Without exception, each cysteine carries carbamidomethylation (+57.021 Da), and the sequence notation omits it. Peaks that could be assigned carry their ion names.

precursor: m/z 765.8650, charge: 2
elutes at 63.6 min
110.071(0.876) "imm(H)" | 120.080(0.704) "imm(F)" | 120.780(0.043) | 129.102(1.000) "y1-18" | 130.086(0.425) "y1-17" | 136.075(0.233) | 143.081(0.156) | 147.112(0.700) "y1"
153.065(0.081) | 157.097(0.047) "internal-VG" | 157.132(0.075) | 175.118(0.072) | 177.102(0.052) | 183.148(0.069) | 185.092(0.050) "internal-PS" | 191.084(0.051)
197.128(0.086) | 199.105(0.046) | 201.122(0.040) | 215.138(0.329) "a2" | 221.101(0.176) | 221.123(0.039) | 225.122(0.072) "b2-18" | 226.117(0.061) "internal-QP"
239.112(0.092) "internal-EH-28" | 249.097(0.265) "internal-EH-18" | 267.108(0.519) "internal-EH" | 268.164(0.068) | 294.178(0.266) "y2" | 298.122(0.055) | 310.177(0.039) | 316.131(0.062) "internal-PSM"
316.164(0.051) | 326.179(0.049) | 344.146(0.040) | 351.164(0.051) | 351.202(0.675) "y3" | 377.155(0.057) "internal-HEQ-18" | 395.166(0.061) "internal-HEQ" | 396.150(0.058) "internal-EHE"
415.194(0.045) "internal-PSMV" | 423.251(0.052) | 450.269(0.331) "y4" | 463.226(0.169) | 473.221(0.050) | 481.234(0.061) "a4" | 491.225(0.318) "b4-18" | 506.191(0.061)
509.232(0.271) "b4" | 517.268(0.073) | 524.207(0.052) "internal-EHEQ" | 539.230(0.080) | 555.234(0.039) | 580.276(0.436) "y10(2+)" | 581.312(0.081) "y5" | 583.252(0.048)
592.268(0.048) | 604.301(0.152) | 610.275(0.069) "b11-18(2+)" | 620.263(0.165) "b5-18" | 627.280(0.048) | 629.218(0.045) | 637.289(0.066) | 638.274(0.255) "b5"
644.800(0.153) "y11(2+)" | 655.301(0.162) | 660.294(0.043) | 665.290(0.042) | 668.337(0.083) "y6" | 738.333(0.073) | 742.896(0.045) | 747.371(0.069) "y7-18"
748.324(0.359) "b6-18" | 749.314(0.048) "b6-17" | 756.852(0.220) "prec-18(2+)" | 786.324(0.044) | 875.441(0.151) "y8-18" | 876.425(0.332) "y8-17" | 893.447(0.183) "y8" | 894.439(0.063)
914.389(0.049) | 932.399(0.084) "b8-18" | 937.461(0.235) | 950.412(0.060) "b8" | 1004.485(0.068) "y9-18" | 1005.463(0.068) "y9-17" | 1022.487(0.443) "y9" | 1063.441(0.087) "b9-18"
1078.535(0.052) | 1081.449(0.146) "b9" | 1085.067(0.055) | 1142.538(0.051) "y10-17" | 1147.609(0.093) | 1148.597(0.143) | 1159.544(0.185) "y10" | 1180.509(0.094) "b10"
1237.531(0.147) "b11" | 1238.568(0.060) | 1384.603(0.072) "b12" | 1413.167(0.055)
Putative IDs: {"ELEHEQPSMVGFK": "99%"}
Modifications: none; Precursor mass error: -1.9 ppm; Matched intensity: 76%; Bonds covered: 10 of 12; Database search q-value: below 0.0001; Organism: Mytilus edulis; Observed mass: 1529.715 Da

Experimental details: In terms of species, the sample is from Mytilus edulis. Protein digestion was performed with trypsin. The peptides were measured on Q Exactive.